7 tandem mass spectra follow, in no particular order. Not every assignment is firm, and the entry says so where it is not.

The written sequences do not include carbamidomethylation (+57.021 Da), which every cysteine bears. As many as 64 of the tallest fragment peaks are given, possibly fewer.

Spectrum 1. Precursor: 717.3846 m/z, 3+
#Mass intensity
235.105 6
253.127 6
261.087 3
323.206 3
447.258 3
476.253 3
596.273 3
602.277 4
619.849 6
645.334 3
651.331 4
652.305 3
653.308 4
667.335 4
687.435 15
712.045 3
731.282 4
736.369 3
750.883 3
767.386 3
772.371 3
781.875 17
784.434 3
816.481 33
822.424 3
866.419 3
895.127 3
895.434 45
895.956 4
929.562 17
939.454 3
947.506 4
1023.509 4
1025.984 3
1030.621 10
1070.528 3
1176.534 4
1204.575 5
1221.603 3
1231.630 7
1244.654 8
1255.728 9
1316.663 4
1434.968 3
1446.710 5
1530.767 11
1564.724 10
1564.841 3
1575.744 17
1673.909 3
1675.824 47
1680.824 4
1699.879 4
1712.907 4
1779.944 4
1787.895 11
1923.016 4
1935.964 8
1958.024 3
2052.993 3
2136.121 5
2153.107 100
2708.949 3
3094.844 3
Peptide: VDIMHGLEPQTIESINILK - 90%
Theoretical neutral mass: 2149.1453 Da
Error: -6.2 ppm
Peaks accounted for: 619.849 [y11-17(2+)]; 653.308 [b6]; 687.435 [y6]; 816.481 [y7]; 895.434 [b8]; 929.562 [y8]; 1030.621 [y9]; 1204.575 [b11-17]; 1221.603 [b11]; 1255.728 [y11]; 1316.663 [b12-18]; 1446.710 [b13-17]; 1673.909 [y15-18]

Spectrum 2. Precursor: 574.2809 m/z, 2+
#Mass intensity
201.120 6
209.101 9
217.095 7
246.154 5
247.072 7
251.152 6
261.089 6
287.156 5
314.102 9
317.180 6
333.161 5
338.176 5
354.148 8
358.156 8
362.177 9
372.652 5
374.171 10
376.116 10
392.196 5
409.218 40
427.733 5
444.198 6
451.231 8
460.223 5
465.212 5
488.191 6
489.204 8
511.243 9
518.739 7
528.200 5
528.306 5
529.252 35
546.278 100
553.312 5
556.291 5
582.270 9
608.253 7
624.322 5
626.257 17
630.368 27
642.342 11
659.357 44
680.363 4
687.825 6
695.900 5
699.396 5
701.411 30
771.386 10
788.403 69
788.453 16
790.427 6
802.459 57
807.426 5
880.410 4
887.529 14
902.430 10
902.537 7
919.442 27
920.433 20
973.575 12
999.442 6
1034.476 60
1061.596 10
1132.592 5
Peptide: LDMEIHAYR - 99%
Theoretical neutral mass: 1146.5492 Da
Error: -1.7 ppm
Peaks accounted for: 201.120 [a2]; 209.101 [internal-HA]; 247.072 [internal-DM]; 261.089 [internal-ME]; 338.176 [y2]; 374.171 [internal-MEI]; 376.116 [internal-DME]; 392.196 [y3-17]; 409.218 [y3]; 451.231 [internal-EIHA]; 460.223 [y7(2+)]; 489.204 [b4]; 529.252 [y4-17]; 546.278 [y4]; 642.342 [y5-17]; 659.357 [y5]; 771.386 [y6-17]; 788.403 [y6]; 902.430 [y7-17]; 919.442 [y7]; 1034.476 [y8]

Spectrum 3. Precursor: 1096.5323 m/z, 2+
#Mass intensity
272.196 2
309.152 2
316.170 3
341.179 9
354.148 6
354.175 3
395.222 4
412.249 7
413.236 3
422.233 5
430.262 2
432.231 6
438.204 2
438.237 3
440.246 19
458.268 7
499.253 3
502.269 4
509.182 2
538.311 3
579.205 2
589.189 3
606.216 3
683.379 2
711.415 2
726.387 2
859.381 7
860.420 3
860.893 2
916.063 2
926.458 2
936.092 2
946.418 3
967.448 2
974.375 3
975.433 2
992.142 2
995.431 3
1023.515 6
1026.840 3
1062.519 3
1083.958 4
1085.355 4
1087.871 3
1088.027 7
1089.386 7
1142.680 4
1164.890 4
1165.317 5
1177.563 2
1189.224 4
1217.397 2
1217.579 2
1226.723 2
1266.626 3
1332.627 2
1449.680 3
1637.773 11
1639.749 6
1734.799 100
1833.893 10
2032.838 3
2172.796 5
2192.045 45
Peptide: SLASVPQQN[Deamidated]GFSGVSETAGAQR - 75%
Peaks accounted for: 341.179 [b4-18]; 440.246 [b5-18]; 458.268 [b5]; 502.269 [y5]; 683.379 [b7]; 859.381 [y17-17(2+)]; 926.458 [b9]; 1062.519 [y11]; 1088.027 [parent-17(2+)]; 1217.579 [b12]; 1266.626 [y13]; 1637.773 [y16]; 1734.799 [y17]; 1833.893 [y18]

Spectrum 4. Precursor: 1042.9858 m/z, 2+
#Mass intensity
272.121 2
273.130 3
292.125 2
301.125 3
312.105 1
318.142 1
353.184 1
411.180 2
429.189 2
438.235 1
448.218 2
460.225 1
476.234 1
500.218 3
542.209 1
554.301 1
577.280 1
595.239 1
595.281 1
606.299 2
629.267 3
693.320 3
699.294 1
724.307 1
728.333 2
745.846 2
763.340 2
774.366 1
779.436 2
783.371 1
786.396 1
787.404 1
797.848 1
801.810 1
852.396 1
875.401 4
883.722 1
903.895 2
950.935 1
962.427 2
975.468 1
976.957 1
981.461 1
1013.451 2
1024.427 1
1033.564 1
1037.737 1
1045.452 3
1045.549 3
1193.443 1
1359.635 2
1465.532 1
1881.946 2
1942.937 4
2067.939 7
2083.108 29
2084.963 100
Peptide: HYQAEVFSVNFAESEEAK - 90%
Theoretical neutral mass: 2083.9487 Da
Error: +4.0 ppm
Peaks accounted for: 273.130 [a2]; 301.125 [b2]; 411.180 [b3-18]; 429.189 [b3]; 476.234 [y4]; 500.218 [b4]; 629.267 [b5]; 728.333 [b6]; 763.340 [y7]; 875.401 [b7]; 962.427 [b8]

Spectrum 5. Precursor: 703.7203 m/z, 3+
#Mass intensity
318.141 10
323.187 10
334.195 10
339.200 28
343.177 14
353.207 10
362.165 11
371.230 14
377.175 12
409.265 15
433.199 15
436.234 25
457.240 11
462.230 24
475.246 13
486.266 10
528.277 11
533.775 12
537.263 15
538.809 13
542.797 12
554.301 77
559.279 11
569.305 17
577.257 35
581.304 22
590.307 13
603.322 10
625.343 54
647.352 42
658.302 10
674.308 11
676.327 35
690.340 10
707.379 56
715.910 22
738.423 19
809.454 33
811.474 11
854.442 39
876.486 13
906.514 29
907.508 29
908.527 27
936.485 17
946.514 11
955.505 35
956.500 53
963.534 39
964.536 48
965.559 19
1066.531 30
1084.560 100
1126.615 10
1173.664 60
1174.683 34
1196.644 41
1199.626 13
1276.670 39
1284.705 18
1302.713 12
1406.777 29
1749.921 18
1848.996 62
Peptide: FLVDFGKEPLGPALAHELR - 99%
Theoretical neutral mass: 2108.1419 Da
Error: -1.3 ppm
Peaks accounted for: 339.200 [internal-LGPA]; 457.240 [b4-18]; 462.230 [internal-FGKE]; 538.809 [y10(2+)]; 554.301 [y4]; 625.343 [y5]; 715.910 [y13(2+)]; 738.423 [y6]; 809.454 [y7]; 906.514 [y8]; 936.485 [b8]; 946.514 [y9-17]; 963.534 [y9]; 1173.664 [y11]; 1284.705 [y12-18]; 1302.713 [y12]; 1749.921 [y16]; 1848.996 [y17]

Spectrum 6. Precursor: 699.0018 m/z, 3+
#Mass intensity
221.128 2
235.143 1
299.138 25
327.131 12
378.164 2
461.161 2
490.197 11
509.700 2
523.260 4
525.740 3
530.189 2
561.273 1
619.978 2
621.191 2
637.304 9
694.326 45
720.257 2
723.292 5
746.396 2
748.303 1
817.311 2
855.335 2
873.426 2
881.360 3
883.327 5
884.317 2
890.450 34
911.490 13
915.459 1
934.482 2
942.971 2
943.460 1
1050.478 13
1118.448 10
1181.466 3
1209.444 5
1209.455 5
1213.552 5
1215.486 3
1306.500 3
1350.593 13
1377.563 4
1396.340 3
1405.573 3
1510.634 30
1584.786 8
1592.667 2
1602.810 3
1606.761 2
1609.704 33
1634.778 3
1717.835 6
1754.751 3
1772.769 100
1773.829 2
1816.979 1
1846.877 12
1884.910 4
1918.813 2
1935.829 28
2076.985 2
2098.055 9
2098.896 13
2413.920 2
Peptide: TFEN[Deamidated]TYLNDHLPHDIHK - 30%; alternatively TFENTYLN[Deamidated]DHLPHDIHK - 5%
These differ only in where the modification sits.
Peaks accounted for (first sequence): 221.128 [a2]; 378.164 [b3]; 746.396 [y6]; 1584.786 [y13-18]; 1602.810 [y13]; 1717.835 [y14]; 1846.877 [y15]

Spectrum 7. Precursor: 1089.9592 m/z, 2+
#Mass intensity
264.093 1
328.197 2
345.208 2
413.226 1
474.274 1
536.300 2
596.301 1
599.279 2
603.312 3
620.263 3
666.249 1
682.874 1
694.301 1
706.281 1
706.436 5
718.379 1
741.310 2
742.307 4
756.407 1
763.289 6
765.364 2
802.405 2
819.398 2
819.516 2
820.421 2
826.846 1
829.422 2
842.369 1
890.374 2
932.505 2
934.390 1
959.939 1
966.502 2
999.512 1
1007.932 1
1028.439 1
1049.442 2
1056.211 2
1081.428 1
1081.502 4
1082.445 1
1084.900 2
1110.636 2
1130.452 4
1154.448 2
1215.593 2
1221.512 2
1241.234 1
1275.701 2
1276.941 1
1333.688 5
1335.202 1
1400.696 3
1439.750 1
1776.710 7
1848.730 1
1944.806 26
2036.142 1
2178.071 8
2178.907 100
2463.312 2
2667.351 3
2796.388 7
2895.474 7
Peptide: YAPAPFGEGHPEYPFSDEF + a sodium ion in place of a proton (+21.982 Da) (site open) - 40%
Peaks accounted for: 741.310 [y6]; 1049.442 [b10]; 1081.428 [parent-17(2+)]; 1130.452 [y9]; 1776.710 [y15]; 1944.806 [y17]; 2178.907 [parent]

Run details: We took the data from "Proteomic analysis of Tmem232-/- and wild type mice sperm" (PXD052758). Origin (species): Mus musculus. The enzyme used for digestion was trypsin. Instrument of acquisition: timsTOF Pro. The software merged each recognised isotope cluster into one peak at charge 1.